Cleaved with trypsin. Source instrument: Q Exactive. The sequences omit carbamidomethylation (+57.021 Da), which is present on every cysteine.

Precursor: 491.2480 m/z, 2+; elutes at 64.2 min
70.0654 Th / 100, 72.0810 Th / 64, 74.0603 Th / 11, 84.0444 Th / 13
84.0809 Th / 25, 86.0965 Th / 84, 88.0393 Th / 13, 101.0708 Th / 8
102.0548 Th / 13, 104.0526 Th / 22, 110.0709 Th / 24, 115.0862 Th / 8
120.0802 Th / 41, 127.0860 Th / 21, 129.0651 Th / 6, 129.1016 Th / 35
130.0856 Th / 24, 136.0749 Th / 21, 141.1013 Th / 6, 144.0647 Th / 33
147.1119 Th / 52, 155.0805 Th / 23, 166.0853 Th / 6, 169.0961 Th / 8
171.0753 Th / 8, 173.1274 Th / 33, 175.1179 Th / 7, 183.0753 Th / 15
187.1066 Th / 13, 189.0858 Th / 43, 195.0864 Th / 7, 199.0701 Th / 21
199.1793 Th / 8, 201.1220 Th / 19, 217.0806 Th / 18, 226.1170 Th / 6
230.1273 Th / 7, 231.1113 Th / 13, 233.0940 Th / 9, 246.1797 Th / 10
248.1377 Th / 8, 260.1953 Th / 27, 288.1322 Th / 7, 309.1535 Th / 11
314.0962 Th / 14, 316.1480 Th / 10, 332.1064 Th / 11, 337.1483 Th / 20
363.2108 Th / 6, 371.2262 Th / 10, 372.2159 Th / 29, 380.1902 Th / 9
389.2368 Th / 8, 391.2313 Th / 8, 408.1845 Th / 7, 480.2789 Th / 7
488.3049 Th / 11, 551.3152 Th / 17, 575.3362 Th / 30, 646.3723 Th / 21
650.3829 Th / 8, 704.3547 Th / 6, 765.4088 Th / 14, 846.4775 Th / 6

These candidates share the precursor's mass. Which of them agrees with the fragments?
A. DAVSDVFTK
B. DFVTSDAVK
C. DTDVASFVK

C
Counting the matched b and y ions gives 1 for A, 2 for B and 8 for C.

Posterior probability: 0.99
Assigned peaks:
72.08 → imm. V
74.06 → imm. T
84.08 → imm. K-NH3
88.04 → a1
120.08 → imm. F
129.10 → y1-H2O
130.09 → y1-NH3
147.11 → y1
189.09 → a2
199.07 → b2-H2O
217.08 → b2
246.18 → y2
314.10 → b3-H2O
316.15 → internal TDV
332.11 → b3
480.28 → y4
551.32 → y5
650.38 → y6
765.41 → y7